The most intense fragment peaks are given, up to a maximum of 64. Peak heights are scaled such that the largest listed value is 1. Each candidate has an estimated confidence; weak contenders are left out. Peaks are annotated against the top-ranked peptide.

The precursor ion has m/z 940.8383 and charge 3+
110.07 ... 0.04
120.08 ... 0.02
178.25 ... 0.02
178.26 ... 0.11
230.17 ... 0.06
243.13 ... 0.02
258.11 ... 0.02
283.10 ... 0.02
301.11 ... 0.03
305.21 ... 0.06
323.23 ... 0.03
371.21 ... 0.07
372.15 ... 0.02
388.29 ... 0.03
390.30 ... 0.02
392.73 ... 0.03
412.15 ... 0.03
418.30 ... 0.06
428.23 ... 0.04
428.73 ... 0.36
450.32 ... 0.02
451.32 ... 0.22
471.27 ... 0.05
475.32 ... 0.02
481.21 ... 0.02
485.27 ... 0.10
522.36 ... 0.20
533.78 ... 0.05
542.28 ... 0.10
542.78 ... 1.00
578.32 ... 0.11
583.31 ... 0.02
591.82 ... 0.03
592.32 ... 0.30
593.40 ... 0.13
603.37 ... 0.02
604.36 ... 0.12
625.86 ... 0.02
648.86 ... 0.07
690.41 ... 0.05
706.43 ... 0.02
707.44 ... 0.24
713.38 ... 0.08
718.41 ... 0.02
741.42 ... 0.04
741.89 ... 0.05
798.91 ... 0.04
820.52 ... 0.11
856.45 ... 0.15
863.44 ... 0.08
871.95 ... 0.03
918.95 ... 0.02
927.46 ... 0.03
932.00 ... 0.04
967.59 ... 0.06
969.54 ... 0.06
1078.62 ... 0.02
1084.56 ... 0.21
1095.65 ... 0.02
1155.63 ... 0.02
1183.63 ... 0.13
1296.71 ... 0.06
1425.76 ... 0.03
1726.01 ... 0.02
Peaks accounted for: {"imm H": 110.07, "imm F": 120.08, "int LE": 243.13, "int EQ": 258.11, "int EGN-H2O": 283.10, "int EGN": 301.11, "tag ion": 305.21, "b4^2": 371.21, "int NEQ": 372.15, "a1": 390.30, "b1": 418.30, "b5^2": 428.73, "y1": 451.32, "b2": 475.32, "int HN[Deamidated]ID": 481.21, "b6^2": 485.27, "y2": 522.36, "b7-H2O^2": 533.78, "b7^2": 542.78, "b8-H2O^2": 583.31, "b8^2": 592.32, "y3": 593.40, "b3": 604.36, "b9^2": 648.86, "y4-NH3": 690.41, "y4": 707.44, "b10^2": 713.38, "b4": 741.42, "b11^2": 741.89, "b12^2": 798.91, "y5": 820.52, "b5": 856.45, "b13^2": 863.44, "b14-NH3^2": 918.95, "b14^2": 927.46, "y6": 967.59, "b6": 969.54, "y7-NH3": 1078.62, "b7": 1084.56, "y7": 1095.65, "a8": 1155.63, "b8": 1183.63, "b9": 1296.71, "b10": 1425.76}
Top candidate: [TMTpro]-LGEHN[Deamidated]IDVLEGNEQFINAAK[TMTpro] (confidence 0.99)
PTMs: a TMTpro tag on the N-terminus, deamidation on N5 and a TMTpro tag on K20 | Formula: C112[13C]14H200N28[15N]4O40 | Matched intensity: 84% | Cleavages seen: 19 of 19 | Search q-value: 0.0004 | Protein: Trypsin (P00761) | Protein positions: 58-77 | Taxon: Sus scrofa | Precursor neutral mass: 2819.493 Da

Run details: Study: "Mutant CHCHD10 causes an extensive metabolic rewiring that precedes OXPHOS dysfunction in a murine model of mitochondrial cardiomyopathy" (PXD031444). Taxonomy: Mus musculus. Sample conditions: material: heart. The digest was prepared with trypsin. The mass spectrometer used was Orbitrap Fusion Lumos, with HCD as the fragmentation method.